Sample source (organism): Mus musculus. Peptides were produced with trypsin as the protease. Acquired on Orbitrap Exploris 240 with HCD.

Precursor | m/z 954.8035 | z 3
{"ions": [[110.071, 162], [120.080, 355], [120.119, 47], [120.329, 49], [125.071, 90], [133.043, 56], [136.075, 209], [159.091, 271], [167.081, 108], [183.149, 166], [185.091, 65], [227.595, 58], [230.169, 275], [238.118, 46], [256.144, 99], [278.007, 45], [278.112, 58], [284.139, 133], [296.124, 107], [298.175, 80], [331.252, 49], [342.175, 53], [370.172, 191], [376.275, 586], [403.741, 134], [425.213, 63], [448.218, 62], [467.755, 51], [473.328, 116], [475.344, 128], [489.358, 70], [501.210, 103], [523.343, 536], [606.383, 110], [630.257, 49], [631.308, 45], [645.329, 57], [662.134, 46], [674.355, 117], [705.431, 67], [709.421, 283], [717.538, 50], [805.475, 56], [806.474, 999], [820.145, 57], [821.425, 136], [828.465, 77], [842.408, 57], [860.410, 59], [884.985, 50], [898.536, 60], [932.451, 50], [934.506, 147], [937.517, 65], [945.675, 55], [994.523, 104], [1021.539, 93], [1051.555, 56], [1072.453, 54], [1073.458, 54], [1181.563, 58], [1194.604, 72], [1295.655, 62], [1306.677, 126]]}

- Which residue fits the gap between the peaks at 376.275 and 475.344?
  Subtraction gives 99.069, which matches the residue mass of valine (V) (99.068).

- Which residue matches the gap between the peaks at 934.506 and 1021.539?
  The peaks are 87.033 apart, matching serine (S) with residue mass 87.032.

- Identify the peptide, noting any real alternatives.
  (+229.16)-SIEDFLSC(+57.02)LDSATEAC(+57.02)DIMVK(+229.16)
P(correct): 99%

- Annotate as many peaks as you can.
  376.28 y1+
475.34 y2+
606.38 y3+
994.52 y6+
1194.60 y8+
1295.66 y9+
674.36 b4+
821.43 b5+
934.51 b6+
1021.54 b7+
1181.56 b8+
120.08 Imm-F
133.04 Imm-C(cam)
230.17 intact tag

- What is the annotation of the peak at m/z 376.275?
  mz=376.275; ion=y1+; description=the last residue (K), charge 1+

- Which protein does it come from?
  E3 UFM1-protein ligase 1 (Ufl1, Q8CCJ3), residues 633 to 653.